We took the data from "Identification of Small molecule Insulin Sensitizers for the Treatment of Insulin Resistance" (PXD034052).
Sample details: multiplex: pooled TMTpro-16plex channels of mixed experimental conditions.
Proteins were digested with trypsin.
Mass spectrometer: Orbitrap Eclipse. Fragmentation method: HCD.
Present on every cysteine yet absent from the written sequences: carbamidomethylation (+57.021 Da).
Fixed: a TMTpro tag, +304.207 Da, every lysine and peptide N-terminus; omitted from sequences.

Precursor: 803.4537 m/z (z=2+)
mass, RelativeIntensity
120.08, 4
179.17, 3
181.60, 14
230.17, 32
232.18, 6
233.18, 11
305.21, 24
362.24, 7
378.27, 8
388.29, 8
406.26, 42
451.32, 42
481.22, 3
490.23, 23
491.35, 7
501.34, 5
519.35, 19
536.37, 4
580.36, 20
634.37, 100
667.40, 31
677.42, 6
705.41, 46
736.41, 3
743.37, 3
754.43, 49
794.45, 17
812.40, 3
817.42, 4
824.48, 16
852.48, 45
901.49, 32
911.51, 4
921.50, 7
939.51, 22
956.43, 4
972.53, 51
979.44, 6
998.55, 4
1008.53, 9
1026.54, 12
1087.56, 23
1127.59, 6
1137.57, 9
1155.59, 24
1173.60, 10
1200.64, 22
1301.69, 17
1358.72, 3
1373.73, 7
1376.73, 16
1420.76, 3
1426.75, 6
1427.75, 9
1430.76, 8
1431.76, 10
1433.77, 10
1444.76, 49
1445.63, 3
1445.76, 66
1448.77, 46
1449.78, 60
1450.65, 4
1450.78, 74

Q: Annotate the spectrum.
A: {"451.32": "y(1)", "580.36": "y(2)", "667.40": "y(3)", "754.43": "y(4)", "901.49": "y(5)", "972.53": "y(6)", "1087.56": "y(7)", "1200.64": "y(8)", "406.26": "b(1)", "519.35": "b(2)", "634.37": "b(3)", "705.41": "b(4)", "852.48": "b(5)", "939.51": "b(6)", "1026.54": "b(7)", "1155.59": "b(8)", "736.41": "y(4)-H2O", "501.34": "b(2)-H2O", "921.50": "b(6)-H2O", "1008.53": "b(7)-H2O", "1137.57": "b(8)-H2O", "378.27": "a(1)", "491.35": "a(2)", "677.42": "a(4)", "824.48": "a(5)", "911.51": "a(6)", "998.55": "a(7)", "1127.59": "a(8)", "794.45": "precursor-H2O++", "120.08": "immonium F", "305.21": "intact tag"}

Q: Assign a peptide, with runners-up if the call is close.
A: TLDAFSSEK
Certainty: 99%

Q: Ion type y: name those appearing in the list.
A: y1, y2, y3, y4, y5, y6, y7 and y8.

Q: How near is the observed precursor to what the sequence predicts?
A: The calculated m/z is 803.4526, so the error is +1.3 ppm.

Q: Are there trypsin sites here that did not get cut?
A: No missed cleavages.

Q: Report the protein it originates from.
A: Serine/threonine-protein phosphatase CPPED1 (Cpped1, Q8BFS6), residues 17 to 25.